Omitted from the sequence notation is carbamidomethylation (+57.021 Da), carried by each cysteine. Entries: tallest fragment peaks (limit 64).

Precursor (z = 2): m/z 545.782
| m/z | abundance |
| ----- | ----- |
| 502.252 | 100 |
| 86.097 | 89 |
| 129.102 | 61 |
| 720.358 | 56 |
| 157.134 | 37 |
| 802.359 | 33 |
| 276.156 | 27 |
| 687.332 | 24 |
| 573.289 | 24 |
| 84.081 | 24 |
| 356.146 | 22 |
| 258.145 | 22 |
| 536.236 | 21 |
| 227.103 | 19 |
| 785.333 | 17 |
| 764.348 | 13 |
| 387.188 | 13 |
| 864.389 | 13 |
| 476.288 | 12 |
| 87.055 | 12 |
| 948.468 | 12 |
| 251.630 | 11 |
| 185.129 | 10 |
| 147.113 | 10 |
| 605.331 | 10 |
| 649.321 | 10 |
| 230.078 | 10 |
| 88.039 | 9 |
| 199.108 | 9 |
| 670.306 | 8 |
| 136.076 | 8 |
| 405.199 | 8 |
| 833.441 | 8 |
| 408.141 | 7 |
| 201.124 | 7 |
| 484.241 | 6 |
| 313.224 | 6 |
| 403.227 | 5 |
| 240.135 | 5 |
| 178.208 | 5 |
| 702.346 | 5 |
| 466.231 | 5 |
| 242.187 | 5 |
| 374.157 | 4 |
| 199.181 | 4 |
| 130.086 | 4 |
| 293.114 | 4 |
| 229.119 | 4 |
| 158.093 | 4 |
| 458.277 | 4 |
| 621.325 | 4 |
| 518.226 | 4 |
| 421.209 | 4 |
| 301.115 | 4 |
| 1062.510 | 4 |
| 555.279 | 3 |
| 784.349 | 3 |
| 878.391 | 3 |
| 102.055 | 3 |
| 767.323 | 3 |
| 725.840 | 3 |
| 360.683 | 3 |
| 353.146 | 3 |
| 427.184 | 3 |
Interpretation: KN[+0.9840]EISIEEK
Probability: 90%
Mods: deamidation on N2
Calculated monoisotopic mass: 1089.5554 Da
Matched intensity: 37%
Bonds covered: 4 of 8
Neutral mass: 1089.549 Da
Stretches of unproven order: K1-S5
Peak identities:
m/z 84.081: immonium K-17
m/z 86.097: immonium L/I
m/z 102.055: immonium E
m/z 129.102: y1-18
m/z 130.086: y1-17
m/z 147.113: y1
m/z 227.103: b2-17
m/z 258.145: y2-18
m/z 276.156: y2
m/z 356.146: b3-17
m/z 387.188: y3-18
m/z 405.199: y3
m/z 555.279: b5-18
m/z 573.289: b5

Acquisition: The sample originates from Borreliella burgdorferi. Recorded for this sample: run type: fraction series; strain: B31-5A4; extract: total proteome, high pH reversed-phase fractionation; fraction: fraction 8.